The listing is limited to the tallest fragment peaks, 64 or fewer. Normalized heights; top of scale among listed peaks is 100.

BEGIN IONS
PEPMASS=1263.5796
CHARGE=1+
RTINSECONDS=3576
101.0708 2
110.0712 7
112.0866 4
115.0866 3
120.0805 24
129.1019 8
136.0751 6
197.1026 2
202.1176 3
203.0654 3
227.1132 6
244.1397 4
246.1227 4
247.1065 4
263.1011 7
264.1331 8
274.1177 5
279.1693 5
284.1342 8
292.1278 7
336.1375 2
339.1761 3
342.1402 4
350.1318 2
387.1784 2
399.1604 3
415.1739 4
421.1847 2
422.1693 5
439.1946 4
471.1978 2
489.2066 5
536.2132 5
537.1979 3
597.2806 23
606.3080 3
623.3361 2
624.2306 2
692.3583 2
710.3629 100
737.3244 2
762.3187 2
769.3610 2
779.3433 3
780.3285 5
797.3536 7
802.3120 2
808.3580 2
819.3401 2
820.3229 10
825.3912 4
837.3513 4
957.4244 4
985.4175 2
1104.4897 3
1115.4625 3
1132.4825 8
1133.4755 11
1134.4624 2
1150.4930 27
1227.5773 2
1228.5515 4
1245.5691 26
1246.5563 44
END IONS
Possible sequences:
- QYFDSRGMFI 99%
PTMs: none | Monoisotopic mass: 1262.5754 Da | Error: -2.4 ppm | Intensity explained: 64% | Backbone bonds with an ion: 7 of 9 | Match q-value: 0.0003 | Organism: Homo sapiens | Observed mass: 1262.572 Da | Order not shown by the fragments: Q1-Y2, G7-M8
Assignments:
ion	m/z
y2	279.1693
y5	623.3361
y6	710.3629
y7	825.3912
b2	292.1278
b3	439.1946
b6	797.3536
b8	985.4175
b9	1132.4825
y5-17	606.3080
y6-18	692.3583
y7-17	808.3580
b5-17	624.2306
b6-18	779.3433
b6-17	780.3285
b7-17	837.3513
b9-17	1115.4625
a1	101.0708
a2	264.1331
a6	769.3610
a8	957.4244
a9	1104.4897
precursor-18	1245.5691
precursor-17	1246.5563
internal DS	203.0654
internal SR	244.1397
internal FD	263.1011
internal GMF	336.1375
internal FDS	350.1318
imm(R-17)	112.0866
imm(F)	120.0805
imm(Y)	136.0751

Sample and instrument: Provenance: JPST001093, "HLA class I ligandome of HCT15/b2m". The sample derives from Homo sapiens. Digestion enzyme: none used. What were the spectra measured on? Q Exactive.